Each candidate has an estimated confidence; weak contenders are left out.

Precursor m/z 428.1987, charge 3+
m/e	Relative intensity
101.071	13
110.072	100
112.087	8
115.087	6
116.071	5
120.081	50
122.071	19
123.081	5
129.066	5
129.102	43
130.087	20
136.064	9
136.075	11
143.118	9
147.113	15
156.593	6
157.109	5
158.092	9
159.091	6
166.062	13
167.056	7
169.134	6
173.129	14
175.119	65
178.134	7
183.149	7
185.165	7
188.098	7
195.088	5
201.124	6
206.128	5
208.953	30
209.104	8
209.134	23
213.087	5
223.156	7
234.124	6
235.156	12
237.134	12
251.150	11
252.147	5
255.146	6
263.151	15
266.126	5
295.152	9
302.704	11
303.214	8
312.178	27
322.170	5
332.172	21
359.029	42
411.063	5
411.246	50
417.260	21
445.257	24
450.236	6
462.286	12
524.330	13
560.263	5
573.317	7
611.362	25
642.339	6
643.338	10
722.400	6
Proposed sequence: TVDDT[Phospho]FLVHR
Posterior probability: 80%
Not ruled out: T[Phospho]VDDTFLVHR (20%)
Localization is not certain.
From protein: MFS transporter (NCU07985, Q7SAQ4); Location: 374-383; Precursor neutral mass: 1281.574 Da
Peak labels, taking the likeliest candidate:
175.119,y1+
312.178,y2+
156.593,y2++
411.246,y3+
206.128,y3++
524.330,y4+
201.124,b2+
157.109,y1-H2O+
158.092,y1-NH3+
295.152,y2-NH3+
173.129,a2+
110.072,immonium H
112.087,immonium R-NH3
120.081,immonium F

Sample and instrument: Organism(s): Neurospora crassa. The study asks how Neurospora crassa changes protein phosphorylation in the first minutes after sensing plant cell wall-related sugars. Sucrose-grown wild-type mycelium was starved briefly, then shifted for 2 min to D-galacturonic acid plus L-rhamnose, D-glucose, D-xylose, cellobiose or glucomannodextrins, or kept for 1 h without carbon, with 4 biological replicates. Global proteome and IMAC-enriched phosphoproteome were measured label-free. Sample conditions: strain: FGSC 2489; genotype: wild type; medium: Vogel's salts, pre-grown on 2% sucrose; treatment: D-glucose; dose: 2 mM; time: 2 minute; extract: IMAC phosphopeptide enrichment. The proteins underwent trypsin digestion. Source instrument: Q Exactive.